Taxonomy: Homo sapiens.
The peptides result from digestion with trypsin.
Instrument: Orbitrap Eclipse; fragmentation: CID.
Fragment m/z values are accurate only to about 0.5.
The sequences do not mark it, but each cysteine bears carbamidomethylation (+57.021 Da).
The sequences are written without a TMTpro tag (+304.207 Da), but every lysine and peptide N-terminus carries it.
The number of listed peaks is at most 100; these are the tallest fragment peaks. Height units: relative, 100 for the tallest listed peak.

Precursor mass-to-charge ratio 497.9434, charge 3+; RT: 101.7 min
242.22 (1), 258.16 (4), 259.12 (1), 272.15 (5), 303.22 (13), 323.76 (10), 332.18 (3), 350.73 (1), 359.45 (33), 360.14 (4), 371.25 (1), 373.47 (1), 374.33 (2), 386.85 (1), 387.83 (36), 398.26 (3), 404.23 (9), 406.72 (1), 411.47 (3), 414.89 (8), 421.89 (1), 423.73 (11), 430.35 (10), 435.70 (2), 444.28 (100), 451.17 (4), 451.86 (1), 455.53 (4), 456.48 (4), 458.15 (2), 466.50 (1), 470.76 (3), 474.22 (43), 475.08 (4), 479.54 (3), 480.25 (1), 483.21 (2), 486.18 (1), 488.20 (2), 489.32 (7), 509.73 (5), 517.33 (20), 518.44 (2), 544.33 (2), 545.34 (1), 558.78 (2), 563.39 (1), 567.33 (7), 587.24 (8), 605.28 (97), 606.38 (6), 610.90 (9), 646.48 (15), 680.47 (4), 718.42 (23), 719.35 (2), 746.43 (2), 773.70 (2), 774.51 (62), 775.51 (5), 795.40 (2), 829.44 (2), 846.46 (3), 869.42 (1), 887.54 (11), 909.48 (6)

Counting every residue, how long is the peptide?
10 amino acid residues.

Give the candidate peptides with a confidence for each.
VLEQIMDSPR (confident)

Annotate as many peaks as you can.
b5++ (444.28) | y5 (605.28) | b4 (774.51) | y4 (474.22) | b4++ (387.83) | y6++ or y3 (359.45) | y6 (718.42) | b2 (517.33) | b3 (646.48) | y5++ (303.22) | b5 (887.54) | y7++ (423.73) | b3++ (323.76) | b8++ (610.90) | b1 (404.23) | y5-H2O (587.24) | y7-H2O++ (414.89) | b7++ (567.33) | a2 (489.32) | y5 M+1 (606.38) | b6++ (509.73) | b4 M+1 (775.51) | y2 (272.15) | y4 M+1 (475.08) | y7 (846.46) | y8++ (488.20) | b2 M+1 (518.44) | y6 M+1 (719.35)

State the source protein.
RPA-related protein RADX (RADX, Q6NSI4), residues 49 to 58.

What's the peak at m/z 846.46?
m/z 846.46 is identified as y7, representing the last 7 residues (QIMDSPR), charge 1+.

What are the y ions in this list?
y2, y4, y5, y6, y7 and y8.